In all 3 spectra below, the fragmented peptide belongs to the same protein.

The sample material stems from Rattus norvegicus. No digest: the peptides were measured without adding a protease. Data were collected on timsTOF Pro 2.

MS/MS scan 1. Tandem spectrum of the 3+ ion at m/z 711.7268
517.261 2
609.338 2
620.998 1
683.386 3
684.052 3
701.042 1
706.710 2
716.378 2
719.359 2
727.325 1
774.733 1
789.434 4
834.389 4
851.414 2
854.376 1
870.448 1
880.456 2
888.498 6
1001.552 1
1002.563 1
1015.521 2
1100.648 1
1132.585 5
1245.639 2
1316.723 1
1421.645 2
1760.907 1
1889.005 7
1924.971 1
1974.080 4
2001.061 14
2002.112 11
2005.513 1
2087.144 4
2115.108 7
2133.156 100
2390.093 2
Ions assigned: 789.434: y7+ | 888.498: y8+ +V | 1001.552: y9+ +L | 1100.648: y10+ +V | 719.359: b7+ | 834.389: b8+ +D | 517.261: b10++ +KA | 1132.585: b11+ +V | 1245.639: b12+ +L | 716.378: b14++ +VS | 880.456: b17++ +KAE | 1889.005: b18+ +E | 2002.112: b19+ +L | 1015.521: b10-H2O+ | 1974.080: a19+ | 2133.156: p+ | 1002.563: y9+ iso1
Top hit: SSSTRSIDKAVLVSKAEELL
Confidence: 0.99
Next best: n/a

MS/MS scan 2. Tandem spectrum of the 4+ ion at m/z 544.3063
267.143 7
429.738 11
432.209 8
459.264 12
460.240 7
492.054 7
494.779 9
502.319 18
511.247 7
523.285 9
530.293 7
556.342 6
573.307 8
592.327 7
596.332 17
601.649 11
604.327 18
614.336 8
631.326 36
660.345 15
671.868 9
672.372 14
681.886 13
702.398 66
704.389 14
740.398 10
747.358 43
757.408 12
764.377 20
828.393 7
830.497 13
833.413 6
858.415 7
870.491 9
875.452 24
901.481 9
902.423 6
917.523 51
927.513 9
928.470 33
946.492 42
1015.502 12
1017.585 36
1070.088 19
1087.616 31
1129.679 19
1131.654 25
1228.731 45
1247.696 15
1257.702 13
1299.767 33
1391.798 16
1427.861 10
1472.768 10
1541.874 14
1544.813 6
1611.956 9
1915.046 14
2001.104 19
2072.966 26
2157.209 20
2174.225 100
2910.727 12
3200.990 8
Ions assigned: 502.319: y4+ | 702.398: y6+ +AE | 830.497: y7+ +K | 917.523: y8+ +S | 459.264: y8++ | 1129.679: y10+ +LV | 1228.731: y11+ +V | 1299.767: y12+ +A | 1427.861: y13+ +K | 432.209: b4+ | 747.358: b7+ +SID | 875.452: b8+ +K | 946.492: b9+ +A | 523.285: b10++ +V | 1257.702: b12+ +LV | 901.481: b17++ | 1915.046: b18+ +L | 556.342: y10-H2O++ | 614.336: b6-H2O+ | 858.415: b8-NH3+ | 928.470: b9-H2O+ | 1087.616: p++ | 2174.225: p+
Top hit: SSTRSIDKAVLVSKAEELLK
Confidence: 0.99
Next best: n/a

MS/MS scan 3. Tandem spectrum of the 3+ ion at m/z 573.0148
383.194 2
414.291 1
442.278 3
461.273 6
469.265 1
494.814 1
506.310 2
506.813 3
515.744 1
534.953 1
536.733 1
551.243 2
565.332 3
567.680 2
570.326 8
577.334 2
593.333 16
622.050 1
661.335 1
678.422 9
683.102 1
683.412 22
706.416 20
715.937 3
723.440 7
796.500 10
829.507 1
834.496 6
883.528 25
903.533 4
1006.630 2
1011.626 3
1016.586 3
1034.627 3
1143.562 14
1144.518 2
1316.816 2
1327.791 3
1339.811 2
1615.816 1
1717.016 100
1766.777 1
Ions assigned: 442.278: y4+ | 570.326: y5+ +Q | 683.412: y6+ +I | 796.500: y7+ +I | 883.528: y8+ +S | 1011.626: y9+ +K | 506.310: y9++ | 383.194: b3+ +RPE | 593.333: b5+ +PL | 706.416: b6+ +L | 834.496: b7+ +K | 461.273: b8++ +S | 1034.627: b9+ +I | 1316.816: y12-H2O+ | 723.440: y13-H2O++ | 903.533: b8-H2O+ | 1016.586: b9-H2O+ | 565.332: a5+ | 678.422: a6+ | 1006.630: a9+ | 1717.016: p+
Top hit: RPEPLLKSIIQRPLG
Confidence: 0.99
Next best: n/a

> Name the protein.
Disks large-associated protein 2 (Dlgap2, P97837).

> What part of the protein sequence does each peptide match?
RPEPLLKSIIQRPLG (466-480), SSSTRSIDKAVLVSKAEELL (695-714), SSTRSIDKAVLVSKAEELLK (696-715).

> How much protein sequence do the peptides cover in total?
They cover 36 of 1059 residues (3%).